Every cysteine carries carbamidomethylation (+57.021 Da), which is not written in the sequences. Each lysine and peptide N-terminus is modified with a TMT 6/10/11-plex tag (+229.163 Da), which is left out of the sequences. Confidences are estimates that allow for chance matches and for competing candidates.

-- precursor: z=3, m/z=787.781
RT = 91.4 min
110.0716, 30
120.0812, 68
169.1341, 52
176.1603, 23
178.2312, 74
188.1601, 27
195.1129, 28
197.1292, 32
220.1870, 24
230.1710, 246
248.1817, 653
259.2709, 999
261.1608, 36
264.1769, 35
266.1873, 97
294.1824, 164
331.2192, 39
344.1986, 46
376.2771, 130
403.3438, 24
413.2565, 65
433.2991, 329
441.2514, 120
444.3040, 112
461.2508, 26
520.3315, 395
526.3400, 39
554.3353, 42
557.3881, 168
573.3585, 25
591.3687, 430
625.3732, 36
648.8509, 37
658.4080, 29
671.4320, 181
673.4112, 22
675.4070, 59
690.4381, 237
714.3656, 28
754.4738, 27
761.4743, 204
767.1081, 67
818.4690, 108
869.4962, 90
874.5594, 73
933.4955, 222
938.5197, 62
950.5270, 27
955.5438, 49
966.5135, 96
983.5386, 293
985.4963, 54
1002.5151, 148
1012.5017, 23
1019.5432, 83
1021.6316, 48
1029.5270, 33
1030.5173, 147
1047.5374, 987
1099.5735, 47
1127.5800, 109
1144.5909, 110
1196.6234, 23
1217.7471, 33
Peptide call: TLLNM[+15.9949]DNPPVFLAVASGK (confidence 0.99)
PTMs: oxidation on M5 | Chemical formula: C101[13C]8H179N23[15N]2O30S | Calculated mass: 2360.3179 Da | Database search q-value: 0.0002 | Organism: Bacillus subtilis | Neutral mass: 2360.321 Da | Order taken from the database: P9-V10
Matched peaks:
110.0716, 30 "unknown"
120.0812, 68 "imm F"
169.1341, 52 "internal-PV-CO"
176.1603, 23 "unknown"
178.2312, 74 "unknown"
188.1601, 27 "unknown"
195.1129, 28 "internal-PP"
197.1292, 32 "internal-PV"
220.1870, 24 "unknown"
230.1710, 246 "cleaved tag"
248.1817, 653 "unknown"
259.2709, 999 "unknown"
261.1608, 36 "internal-FL"
264.1769, 35 "unknown"
266.1873, 97 "unknown"
294.1824, 164 "internal-PPV"
331.2192, 39 "b1"
344.1986, 46 "internal-PVF"
376.2771, 130 "y1"
403.3438, 24 "unknown"
413.2565, 65 "unknown"
433.2991, 329 "y2"
441.2514, 120 "internal-PPVF"
444.3040, 112 "b2"
461.2508, 26 "unknown"
520.3315, 395 "y3"
526.3400, 39 "unknown"
554.3353, 42 "internal-PPVFL"
557.3881, 168 "b3"
573.3585, 25 "y4-H2O"
591.3687, 430 "y4"
625.3732, 36 "internal-PPVFLA"
648.8509, 37 "unknown"
658.4080, 29 "unknown"
671.4320, 181 "b4"
673.4112, 22 "y5-NH3"
675.4070, 59 "unknown"
690.4381, 237 "y5"
714.3656, 28 "unknown"
754.4738, 27 "b5-CH4SO"
761.4743, 204 "y6"
767.1081, 67 "unknown"
818.4690, 108 "b5"
869.4962, 90 "b6-CH4SO"
874.5594, 73 "y7"
933.4955, 222 "b6"
938.5197, 62 "unknown"
950.5270, 27 "unknown"
955.5438, 49 "unknown"
966.5135, 96 "unknown"
983.5386, 293 "b7-CH4SO"
985.4963, 54 "unknown"
1002.5151, 148 "unknown"
1012.5017, 23 "unknown"
1019.5432, 83 "a7"
1021.6316, 48 "y8"
1029.5270, 33 "b7-H2O"
1030.5173, 147 "b7-NH3"
1047.5374, 987 "b7"
1099.5735, 47 "unknown"
1127.5800, 109 "unknown"
1144.5909, 110 "b8"
1196.6234, 23 "unknown"
1217.7471, 33 "y10"

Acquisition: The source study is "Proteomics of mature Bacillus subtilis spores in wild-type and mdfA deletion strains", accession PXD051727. Sample from Bacillus subtilis PY79. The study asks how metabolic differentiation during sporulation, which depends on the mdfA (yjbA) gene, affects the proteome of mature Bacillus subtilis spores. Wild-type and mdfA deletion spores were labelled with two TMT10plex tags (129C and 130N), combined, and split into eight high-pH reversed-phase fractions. The sample: strain: PY79; material: mature spores; extract: high pH reversed-phase peptide fraction; fraction: 8. Protein digestion was performed with trypsin. Tandem mass spectra were obtained on Orbitrap Fusion.